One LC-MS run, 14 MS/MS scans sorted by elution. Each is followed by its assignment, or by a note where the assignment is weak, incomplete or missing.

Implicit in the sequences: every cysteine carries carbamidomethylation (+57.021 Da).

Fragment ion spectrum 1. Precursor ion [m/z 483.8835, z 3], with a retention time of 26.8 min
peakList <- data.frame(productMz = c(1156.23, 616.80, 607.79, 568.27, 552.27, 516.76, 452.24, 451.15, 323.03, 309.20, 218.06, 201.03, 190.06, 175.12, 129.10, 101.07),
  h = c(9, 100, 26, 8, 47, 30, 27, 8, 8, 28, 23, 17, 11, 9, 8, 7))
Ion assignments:
mz,ion
175.12,y1 +R
452.24,y8++
516.76,y9++ +E
552.27,y10++ +A
616.80,y11++ +E
218.06,b2 +GC
607.79,y11-H2O++
190.06,a2
Leading candidate: GCEAEADRAEVSR
Certainty: 90%

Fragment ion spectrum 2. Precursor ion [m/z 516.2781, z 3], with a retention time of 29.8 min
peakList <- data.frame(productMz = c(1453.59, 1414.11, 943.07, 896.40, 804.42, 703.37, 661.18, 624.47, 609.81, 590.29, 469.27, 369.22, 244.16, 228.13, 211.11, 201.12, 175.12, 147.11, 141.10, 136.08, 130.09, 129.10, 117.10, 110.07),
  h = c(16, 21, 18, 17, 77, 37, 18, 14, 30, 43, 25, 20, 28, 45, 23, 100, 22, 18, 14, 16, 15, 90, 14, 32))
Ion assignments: no ion series assigned
Leading candidate: no reliable match

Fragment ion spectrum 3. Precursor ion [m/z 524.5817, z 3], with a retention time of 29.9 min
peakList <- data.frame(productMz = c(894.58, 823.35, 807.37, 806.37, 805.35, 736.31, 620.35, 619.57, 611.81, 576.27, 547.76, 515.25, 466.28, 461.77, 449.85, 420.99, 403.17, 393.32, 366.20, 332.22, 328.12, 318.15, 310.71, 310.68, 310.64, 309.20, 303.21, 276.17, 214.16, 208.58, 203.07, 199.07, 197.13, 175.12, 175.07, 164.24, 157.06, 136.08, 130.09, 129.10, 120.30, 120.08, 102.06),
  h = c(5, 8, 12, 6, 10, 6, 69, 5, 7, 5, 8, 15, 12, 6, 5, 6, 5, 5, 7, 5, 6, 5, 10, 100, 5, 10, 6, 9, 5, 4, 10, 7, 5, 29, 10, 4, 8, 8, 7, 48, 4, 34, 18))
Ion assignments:
mz,ion
175.12,y1 +R
303.21,y2 +K
466.28,y3 +Y
620.35,y5 +PG
310.68,y5++
547.76,y9++
611.81,y10++ +K
203.07,b2 +SD
736.31,b6
823.35,b7 +S
366.20,y6-H2O++
805.35,b7-H2O
403.17,b7-H2O++
175.07,a2
276.17,FK internal
102.06,imm. E
120.08,imm. F
136.08,imm. Y
Leading candidate: SDFKEESEPGYKR
Certainty: 99%

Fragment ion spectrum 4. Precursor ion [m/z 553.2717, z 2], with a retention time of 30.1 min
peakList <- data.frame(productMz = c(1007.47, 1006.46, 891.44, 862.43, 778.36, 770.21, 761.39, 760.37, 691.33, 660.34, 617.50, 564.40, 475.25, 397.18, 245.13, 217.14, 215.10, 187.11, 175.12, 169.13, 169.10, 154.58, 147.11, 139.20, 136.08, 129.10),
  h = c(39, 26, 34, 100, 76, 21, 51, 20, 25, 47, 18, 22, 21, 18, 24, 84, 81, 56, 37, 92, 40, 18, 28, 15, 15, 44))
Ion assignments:
mz,ion
147.11,y1 +K
475.25,y4 +QAE
691.33,y6 +SE
778.36,y7 +S
891.44,y8 +L
215.10,b2 +VD
129.10,y1-H2O
187.11,a2
Leading candidate: VDLSSEQAEK
Certainty: 99%

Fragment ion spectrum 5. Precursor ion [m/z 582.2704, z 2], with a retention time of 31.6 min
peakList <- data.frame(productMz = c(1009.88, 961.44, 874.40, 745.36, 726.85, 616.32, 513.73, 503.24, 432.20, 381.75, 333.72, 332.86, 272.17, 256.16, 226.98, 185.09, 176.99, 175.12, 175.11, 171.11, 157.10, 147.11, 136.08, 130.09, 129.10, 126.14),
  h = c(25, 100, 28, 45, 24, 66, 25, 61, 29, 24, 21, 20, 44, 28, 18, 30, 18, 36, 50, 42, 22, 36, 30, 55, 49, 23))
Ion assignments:
mz,ion
175.12,y1 +R
272.17,y2 +P
432.20,y3 +C
503.24,y4 +A
616.32,y5 +L
745.36,y6 +E
874.40,y7 +E
961.44,y8 +S
185.09,b2-H2O
175.11,a2
Leading candidate: TTSEELACPR
Certainty: 99%

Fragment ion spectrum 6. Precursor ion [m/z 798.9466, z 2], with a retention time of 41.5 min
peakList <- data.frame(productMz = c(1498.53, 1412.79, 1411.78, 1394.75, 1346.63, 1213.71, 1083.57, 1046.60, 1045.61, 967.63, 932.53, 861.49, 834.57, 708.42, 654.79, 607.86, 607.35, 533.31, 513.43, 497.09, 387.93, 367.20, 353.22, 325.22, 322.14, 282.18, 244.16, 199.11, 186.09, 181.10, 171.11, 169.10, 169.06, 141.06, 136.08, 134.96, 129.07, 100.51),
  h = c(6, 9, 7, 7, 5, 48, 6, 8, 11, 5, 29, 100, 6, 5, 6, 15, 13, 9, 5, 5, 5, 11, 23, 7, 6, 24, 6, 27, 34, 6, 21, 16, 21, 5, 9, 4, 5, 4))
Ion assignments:
mz,ion
861.49,y9
932.53,y10 +A
1045.61,y11 +L
1213.71,y13 +PA
607.35,y13++
1411.78,y15 +PT
186.09,b2 +GQ
169.06,b2-NH3
169.10,PA internal
171.11,PT-CO internal
181.10,PT-H2O internal
199.11,PT internal
282.18,PAL internal
353.22,PALA internal
367.20,PTPA internal
533.31,PAPAPV internal
1412.79,y15 isotope
Leading candidate: GQPTPALAPGPAPAPVR
Certainty: 90%

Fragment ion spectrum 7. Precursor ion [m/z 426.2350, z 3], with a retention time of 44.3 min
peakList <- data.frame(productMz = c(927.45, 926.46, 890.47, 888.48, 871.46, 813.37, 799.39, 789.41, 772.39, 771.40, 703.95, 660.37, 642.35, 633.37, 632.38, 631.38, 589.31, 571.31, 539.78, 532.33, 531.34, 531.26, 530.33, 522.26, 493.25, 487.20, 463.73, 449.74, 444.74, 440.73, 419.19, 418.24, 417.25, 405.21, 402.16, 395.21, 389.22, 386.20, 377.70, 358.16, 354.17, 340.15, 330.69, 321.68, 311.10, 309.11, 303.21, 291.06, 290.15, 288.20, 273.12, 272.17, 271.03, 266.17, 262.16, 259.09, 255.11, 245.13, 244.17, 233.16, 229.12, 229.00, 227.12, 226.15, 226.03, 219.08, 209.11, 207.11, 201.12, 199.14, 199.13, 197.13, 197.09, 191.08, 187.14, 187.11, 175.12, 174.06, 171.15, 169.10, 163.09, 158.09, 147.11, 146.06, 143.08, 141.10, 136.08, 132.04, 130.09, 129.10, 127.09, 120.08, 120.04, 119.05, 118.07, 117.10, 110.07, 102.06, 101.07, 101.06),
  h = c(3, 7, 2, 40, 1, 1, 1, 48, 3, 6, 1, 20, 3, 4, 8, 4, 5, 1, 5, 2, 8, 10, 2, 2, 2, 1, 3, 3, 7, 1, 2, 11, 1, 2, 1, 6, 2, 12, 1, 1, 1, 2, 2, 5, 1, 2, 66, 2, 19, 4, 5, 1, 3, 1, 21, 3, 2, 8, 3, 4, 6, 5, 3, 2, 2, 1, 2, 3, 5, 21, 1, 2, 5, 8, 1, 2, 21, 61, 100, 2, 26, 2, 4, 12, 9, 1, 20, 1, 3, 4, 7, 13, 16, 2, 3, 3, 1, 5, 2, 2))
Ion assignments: no ion series assigned
Leading candidate: unknown

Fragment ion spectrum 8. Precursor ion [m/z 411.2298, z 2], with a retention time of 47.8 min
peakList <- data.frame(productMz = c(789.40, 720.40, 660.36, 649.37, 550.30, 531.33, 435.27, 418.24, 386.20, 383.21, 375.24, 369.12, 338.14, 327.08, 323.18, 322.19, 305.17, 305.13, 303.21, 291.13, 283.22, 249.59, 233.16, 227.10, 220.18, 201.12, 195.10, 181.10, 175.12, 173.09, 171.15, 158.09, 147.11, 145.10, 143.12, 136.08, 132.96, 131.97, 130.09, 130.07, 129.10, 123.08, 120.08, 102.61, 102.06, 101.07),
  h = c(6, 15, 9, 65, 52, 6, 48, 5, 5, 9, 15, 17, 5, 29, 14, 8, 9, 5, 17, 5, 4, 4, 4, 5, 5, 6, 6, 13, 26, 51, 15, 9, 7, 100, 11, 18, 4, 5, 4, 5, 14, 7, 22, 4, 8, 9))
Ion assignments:
mz,ion
175.12,y1 +R
322.19,y2 +F
435.27,y3 +L
550.30,y4 +D
649.37,y5 +V
720.40,y6 +A
173.09,b2 +TA
158.09,y1-NH3
145.10,a2
120.08,imm. F
Leading candidate: TAVDLFR
Certainty: 99%

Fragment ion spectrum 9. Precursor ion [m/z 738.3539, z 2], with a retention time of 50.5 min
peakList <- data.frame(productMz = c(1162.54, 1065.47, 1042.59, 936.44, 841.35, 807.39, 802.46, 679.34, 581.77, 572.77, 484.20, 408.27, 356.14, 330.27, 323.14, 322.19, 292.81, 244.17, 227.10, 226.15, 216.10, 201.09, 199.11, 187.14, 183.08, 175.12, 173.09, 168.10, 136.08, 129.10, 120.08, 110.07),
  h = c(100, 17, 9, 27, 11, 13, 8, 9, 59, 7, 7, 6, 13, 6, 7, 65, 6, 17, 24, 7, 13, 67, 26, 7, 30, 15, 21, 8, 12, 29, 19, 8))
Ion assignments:
mz,ion
175.12,y1 +R
322.19,y2 +F
679.34,y5 +ELD
807.39,y6 +Q
936.44,y7 +E
1065.47,y8 +E
1162.54,y9 +P
581.77,y9++
201.09,b2 +EA
572.77,y9-H2O++
183.08,b2-H2O
173.09,a2
199.11,PE-CO internal
227.10,PE internal
356.14,PEE internal
484.20,PEEQ internal
120.08,imm. F
Leading candidate: EAIPEEQELDFR
Certainty: 99%

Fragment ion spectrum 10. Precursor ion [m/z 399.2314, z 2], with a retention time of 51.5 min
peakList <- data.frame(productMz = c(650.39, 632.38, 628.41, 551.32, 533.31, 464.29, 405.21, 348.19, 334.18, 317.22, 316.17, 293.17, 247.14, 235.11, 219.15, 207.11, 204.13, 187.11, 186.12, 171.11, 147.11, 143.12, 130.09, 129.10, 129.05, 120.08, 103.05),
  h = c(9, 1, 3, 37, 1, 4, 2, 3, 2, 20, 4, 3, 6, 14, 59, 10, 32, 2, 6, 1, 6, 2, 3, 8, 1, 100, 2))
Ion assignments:
mz,ion
147.11,y1 +K
204.13,y2 +G
317.22,y3 +L
464.29,y4 +F
551.32,y5 +S
650.39,y6 +V
247.14,b2 +FV
334.18,b3 +S
129.10,y1-H2O
130.09,y1-NH3
186.12,y2-H2O
187.11,y2-NH3
533.31,y5-H2O
632.38,y6-H2O
316.17,b3-H2O
219.15,a2
143.12,LG-CO internal
171.11,LG internal
207.11,SF-CO internal
235.11,SF internal
348.19,SFL internal
405.21,SFLG internal
120.08,imm. F
Leading candidate: FVSFLGK
Certainty: 99%

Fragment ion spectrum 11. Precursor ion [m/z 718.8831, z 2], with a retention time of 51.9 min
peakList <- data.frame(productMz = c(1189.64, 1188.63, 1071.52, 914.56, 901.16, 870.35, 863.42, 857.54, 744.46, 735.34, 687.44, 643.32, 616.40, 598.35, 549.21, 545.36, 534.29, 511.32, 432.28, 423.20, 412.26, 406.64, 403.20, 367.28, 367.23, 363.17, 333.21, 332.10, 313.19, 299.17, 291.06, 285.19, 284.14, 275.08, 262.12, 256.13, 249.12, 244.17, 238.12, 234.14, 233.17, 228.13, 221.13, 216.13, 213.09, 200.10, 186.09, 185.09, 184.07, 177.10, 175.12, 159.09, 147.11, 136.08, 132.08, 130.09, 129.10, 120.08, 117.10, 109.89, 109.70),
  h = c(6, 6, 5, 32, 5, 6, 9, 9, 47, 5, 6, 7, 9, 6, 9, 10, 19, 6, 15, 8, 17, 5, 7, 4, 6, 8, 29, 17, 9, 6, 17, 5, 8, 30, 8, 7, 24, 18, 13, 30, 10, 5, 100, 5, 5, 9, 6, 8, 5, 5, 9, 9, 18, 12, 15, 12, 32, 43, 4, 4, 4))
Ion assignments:
mz,ion
147.11,y1 +K
234.14,y2 +S
333.21,y3 +V
432.28,y4 +V
545.36,y5 +L
616.40,y6 +A
687.44,y7 +A
744.46,y8 +G
857.54,y9 +I
914.56,y10 +G
1188.63,y12 +NC
249.12,b2 +TF
363.17,b3 +N
129.10,y1-H2O
130.09,y1-NH3
216.13,y2-H2O
221.13,a2
200.10,GAA internal
228.13,GIG internal
262.12,FN internal
275.08,NC internal
299.17,GIGA internal
313.19,IGAA internal
332.10,NCG internal
120.08,imm. F
1189.64,y12 isotope
Leading candidate: TFNCGIGAALVVSK
Certainty: 99%

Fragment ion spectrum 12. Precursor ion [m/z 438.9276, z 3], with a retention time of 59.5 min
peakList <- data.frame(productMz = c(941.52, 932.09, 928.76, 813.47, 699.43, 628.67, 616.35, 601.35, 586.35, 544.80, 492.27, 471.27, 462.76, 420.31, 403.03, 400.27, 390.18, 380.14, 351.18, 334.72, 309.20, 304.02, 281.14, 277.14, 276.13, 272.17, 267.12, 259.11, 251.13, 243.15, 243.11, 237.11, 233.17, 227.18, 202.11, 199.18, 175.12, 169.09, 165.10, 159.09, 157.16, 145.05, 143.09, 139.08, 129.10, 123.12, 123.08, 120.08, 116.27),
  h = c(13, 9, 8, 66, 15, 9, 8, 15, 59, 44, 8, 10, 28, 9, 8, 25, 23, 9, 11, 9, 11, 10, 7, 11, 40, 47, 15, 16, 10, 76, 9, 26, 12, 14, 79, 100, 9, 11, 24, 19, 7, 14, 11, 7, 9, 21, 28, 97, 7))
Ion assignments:
mz,ion
175.12,y1 +R
272.17,y2 +P
400.27,y3 +K
586.35,y4 +W
699.43,y5 +L
813.47,y6 +N
941.52,y7 +Q
471.27,y7++
544.80,y8++ +F
601.35,y9++ +L
227.18,b2 +LL
616.35,b5 +FQN
462.76,y7-NH3++
199.18,a2
243.11,QN internal
276.13,FQ internal
390.18,FQN internal
120.08,imm. F
159.09,imm. W
Leading candidate: LLFQNLWKPR
Certainty: 99%

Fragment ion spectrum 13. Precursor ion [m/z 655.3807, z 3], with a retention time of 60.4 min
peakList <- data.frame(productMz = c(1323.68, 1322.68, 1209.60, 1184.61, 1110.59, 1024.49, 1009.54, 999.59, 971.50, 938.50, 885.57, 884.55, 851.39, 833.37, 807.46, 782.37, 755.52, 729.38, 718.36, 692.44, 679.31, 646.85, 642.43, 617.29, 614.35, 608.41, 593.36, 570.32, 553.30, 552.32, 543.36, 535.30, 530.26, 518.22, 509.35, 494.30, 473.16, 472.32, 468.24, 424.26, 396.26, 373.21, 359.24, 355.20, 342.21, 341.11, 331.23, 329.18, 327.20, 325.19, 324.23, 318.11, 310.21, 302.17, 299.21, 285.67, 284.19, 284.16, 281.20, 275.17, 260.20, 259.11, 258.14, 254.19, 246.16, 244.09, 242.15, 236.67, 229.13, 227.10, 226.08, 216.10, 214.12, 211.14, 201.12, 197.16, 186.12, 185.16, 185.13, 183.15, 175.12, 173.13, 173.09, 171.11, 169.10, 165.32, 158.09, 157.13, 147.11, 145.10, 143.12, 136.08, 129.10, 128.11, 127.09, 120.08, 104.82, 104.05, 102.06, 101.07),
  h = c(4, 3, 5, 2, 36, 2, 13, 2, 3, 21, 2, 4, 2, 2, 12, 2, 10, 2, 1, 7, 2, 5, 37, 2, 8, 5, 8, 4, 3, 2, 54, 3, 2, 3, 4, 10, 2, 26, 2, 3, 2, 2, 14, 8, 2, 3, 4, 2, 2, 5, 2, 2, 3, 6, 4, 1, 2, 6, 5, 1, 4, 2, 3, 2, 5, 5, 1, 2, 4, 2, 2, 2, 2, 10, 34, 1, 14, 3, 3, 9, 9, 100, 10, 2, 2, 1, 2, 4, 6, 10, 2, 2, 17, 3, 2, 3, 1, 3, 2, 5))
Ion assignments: no ion series assigned
Leading candidate: unassigned
Seems to contain ions of: TVTAMDVVYALK (2+, m/z 655.85): y1 147.11, b2 201.12, y2 260.20, b3 302.17, y3 331.23, b4 373.21, y4 494.30, y5 593.36, y6 692.44, y7 807.46, y8 938.50, y9 1009.54, y10 1110.59

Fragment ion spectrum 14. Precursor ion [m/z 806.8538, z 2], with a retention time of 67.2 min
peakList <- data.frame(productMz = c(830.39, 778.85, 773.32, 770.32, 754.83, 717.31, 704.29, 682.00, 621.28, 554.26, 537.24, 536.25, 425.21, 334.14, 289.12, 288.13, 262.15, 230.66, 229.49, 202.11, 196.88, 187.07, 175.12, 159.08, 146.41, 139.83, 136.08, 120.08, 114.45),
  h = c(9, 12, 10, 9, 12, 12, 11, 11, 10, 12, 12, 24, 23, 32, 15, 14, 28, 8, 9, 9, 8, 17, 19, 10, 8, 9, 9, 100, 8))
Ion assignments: no ion series assigned
Leading candidate: unknown

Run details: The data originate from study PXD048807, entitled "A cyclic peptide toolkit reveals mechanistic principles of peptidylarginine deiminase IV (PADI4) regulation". The sample was taken from Mus musculus. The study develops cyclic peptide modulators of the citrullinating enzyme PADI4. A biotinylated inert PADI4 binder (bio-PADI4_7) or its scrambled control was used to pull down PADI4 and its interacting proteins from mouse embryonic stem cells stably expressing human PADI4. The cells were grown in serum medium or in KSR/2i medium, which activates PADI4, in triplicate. Conditions of this sample: strain: E14 mouse embryonic stem cells; material: cell lysate; genotype: stable expression of human PADI4; extract: cyclic peptide pull-down. Protease: trypsin. For these measurements the instrument was Q Exactive and fragmentation was done by HCD.